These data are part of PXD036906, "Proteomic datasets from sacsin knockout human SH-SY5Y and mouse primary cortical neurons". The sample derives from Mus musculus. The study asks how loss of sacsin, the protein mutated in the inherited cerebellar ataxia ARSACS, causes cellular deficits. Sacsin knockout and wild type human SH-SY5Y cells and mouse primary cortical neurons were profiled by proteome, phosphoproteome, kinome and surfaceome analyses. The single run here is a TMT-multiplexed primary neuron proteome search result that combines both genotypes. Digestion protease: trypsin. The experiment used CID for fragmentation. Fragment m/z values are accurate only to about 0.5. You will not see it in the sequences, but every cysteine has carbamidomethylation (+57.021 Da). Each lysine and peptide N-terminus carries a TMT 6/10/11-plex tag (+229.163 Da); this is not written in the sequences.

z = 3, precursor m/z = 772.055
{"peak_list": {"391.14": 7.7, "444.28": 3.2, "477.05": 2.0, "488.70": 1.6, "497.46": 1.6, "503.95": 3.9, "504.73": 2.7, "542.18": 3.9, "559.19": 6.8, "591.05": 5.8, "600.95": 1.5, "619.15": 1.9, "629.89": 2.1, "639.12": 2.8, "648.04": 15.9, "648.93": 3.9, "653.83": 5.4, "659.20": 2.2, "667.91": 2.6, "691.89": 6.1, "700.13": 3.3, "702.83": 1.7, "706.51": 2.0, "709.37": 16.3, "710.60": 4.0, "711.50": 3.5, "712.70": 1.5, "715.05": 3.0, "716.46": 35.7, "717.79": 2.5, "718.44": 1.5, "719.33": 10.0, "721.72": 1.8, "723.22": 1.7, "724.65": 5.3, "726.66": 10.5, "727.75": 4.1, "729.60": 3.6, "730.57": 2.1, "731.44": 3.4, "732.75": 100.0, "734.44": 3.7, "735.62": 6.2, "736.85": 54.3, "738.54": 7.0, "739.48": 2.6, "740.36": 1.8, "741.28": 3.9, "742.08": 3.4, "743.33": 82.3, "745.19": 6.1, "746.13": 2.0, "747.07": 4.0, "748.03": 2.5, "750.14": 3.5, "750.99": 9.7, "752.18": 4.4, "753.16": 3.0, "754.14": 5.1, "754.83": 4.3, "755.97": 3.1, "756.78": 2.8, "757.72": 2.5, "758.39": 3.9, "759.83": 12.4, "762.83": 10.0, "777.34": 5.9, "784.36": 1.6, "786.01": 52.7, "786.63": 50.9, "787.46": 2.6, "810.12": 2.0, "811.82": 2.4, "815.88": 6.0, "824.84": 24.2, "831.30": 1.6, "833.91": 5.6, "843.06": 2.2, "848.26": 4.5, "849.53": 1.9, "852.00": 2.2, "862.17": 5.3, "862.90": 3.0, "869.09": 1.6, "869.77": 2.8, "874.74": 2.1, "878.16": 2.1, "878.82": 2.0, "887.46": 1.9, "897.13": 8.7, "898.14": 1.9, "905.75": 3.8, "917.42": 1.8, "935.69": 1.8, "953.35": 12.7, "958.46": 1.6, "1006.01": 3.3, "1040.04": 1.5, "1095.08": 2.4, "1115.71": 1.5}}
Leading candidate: TLDPSPGPPQSCTVGSLSER
Estimated confidence: secure, 99%
PTMs: only the fixed ones
Chemical formula: C94[13C]4H161N26[15N]O35S
Bond coverage: 8 of 19
From protein: 1-phosphatidylinositol 4,5-bisphosphate phosphodiesterase delta-3 (Plcd3, Q8K2J0)
Protein's organism: Mus musculus
Residues the ladder does not order: T1-L2, P4-S5, P6-G7, P8-C12, T13-V14, S16-L17, S18-R20
Ions assigned: y3 391.14; b2 444.28; b3 559.19; y5 591.05; y6 648.04; y6 M+1 648.93; y13(2+) 709.37; b5 743.33; y15(2+) 786.01; b14-H2O(2+) 824.84; y8 848.26; b7 or b16-H2O(2+) 897.13; b17-H2O(2+) 953.35